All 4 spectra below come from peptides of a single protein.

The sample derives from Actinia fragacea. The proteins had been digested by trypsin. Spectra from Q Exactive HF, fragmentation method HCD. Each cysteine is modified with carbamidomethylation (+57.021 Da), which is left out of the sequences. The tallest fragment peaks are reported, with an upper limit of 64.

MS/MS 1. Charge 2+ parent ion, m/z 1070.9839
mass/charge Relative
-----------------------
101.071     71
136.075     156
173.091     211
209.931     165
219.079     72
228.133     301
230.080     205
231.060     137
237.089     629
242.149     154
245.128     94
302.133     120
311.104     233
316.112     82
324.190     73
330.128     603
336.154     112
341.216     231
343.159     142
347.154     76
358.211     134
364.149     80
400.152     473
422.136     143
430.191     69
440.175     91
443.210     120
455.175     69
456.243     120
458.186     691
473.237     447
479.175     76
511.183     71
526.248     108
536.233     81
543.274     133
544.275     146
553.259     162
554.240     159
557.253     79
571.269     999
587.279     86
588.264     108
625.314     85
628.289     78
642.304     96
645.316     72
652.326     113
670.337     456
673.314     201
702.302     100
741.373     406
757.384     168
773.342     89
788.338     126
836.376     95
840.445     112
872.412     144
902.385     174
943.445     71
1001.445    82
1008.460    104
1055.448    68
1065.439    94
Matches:
1) DDVQLVAVNDPFLDAEYM(ox)A | 0.99
What each peak is: 101.07 is imm(Q), 136.08 is imm(Y), 173.09 is y2-64, 219.08 is y2-18, 228.13 is internal VQ, 231.06 is b2, 237.09 is y2, 242.15 is internal QL, 245.13 is internal PF, 302.13 is a3, 311.10 is internal YM(ox), 316.11 is internal DAE, 330.13 is b3, 336.15 is y3-64, 341.22 is internal VQL, 343.16 is internal DVQ, 358.21 is internal PFL, 364.15 is internal AEY, 400.15 is y3, 430.19 is a4, 440.18 is b4-18, 456.24 is internal DVQL, 458.19 is b4, 473.24 is internal DPFL, 479.18 is internal DAEY, 511.18 is y4-18, 536.23 is y5-64, 543.27 is a5, 544.28 is internal PFLDA, 553.26 is b5-18, 554.24 is b5-17, 571.27 is b5, 652.33 is b6-18, 670.34 is b6, 673.31 is internal PFLDAE, 741.37 is b7, 840.45 is b8, 1008.46 is y9-64

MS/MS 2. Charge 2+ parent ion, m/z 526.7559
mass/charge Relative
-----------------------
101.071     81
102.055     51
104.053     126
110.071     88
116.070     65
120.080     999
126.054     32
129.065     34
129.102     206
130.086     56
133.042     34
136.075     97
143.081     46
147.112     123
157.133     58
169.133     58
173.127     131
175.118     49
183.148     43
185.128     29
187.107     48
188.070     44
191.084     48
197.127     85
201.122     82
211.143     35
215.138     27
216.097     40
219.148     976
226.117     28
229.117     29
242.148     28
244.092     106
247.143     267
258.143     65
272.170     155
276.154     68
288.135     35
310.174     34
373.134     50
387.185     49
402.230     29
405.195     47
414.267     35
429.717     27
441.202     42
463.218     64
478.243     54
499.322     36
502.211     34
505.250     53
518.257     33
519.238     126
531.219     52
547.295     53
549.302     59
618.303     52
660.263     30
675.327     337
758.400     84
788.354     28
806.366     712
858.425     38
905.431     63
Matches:
1) FVMGVNEEK | 0.99
What each peak is: 102.06 is imm(E), 104.05 is imm(M), 120.08 is imm(F), 129.10 is y1-18, 130.09 is y1-17, 147.11 is y1, 216.10 is internal NE-28, 219.15 is a2, 244.09 is internal NE, 247.14 is b2, 258.14 is y2-18, 276.15 is y2, 288.14 is internal VMG, 373.13 is internal NEE, 387.19 is y3-18, 405.20 is y3, 502.21 is y4-17, 519.24 is y4, 618.30 is y5, 675.33 is y6, 788.35 is y7-18, 806.37 is y7, 905.43 is y8

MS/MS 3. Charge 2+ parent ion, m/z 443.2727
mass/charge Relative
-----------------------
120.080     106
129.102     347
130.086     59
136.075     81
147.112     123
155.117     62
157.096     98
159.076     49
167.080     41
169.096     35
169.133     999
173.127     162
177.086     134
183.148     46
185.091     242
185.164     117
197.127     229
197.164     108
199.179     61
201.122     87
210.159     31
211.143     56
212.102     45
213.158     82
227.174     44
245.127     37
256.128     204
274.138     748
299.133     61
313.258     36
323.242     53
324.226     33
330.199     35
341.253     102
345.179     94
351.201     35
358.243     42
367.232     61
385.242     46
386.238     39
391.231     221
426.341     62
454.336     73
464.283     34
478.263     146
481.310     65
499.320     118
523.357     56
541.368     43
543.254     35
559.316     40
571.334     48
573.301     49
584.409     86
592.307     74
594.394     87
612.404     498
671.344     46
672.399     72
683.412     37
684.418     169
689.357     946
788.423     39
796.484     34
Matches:
1) KVIISAPSA | 0.99
What each peak is: 159.08 is y2-18, 177.09 is y2, 210.16 is b2-18, 211.14 is b2-17, 256.13 is y3-18, 274.14 is y3, 313.26 is a3, 323.24 is b3-18, 324.23 is b3-17, 341.25 is b3, 345.18 is y4, 385.24 is internal IISA, 426.34 is a4, 454.34 is b4, 523.36 is b5-18, 541.37 is b5, 584.41 is a6, 594.39 is b6-18, 612.40 is b6, 796.48 is b8

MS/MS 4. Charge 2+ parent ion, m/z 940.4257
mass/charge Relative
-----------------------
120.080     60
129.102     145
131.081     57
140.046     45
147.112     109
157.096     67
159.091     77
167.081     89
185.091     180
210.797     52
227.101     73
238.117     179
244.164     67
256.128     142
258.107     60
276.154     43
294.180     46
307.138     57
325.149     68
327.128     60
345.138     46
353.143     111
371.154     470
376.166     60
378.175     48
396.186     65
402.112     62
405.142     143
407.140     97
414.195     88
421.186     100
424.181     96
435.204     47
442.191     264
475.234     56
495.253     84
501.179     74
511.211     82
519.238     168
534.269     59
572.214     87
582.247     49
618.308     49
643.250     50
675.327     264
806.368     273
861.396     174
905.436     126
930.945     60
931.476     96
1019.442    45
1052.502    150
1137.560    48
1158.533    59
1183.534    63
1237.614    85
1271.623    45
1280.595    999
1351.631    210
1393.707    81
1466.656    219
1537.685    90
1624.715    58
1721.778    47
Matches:
1) SAPSADAPMFVMGVNEEK | 0.99
What each peak is: 120.08 is imm(F), 129.10 is y1-18, 131.08 is a2, 147.11 is y1, 157.10 is internal GV, 167.08 is internal PS-18, 185.09 is internal PS, 238.12 is b3-18, 256.13 is b3, 258.11 is internal ADA, 276.15 is y2, 325.15 is b4-18, 345.14 is internal SADA, 371.15 is internal PSAD, 376.17 is internal PMF, 396.19 is b5-18, 414.20 is b5, 435.20 is internal FVMG, 442.19 is internal PSADA, 475.23 is internal PMFV, 511.21 is b6-18, 519.24 is y4, 582.25 is b7-18, 618.31 is y5, 675.33 is y6, 806.37 is y7, 861.40 is y16^2, 905.44 is y8, 1052.50 is y9, 1183.53 is y10, 1280.60 is y11, 1351.63 is y12, 1466.66 is y13, 1537.69 is y14, 1624.72 is y15, 1721.78 is y16

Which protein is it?
Glyceraldehyde-3-phosphate dehydrogenase (LOC116300146, A0A6P8I9T7, Actinia tenebrosa).

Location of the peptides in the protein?
DDVQLVAVNDPFLDAEYMA (25-43), KVIISAPSA (117-125), SAPSADAPMFVMGVNEEK (121-138), FVMGVNEEK (130-138).

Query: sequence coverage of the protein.
Coverage: 41 of 335 residues, 12%.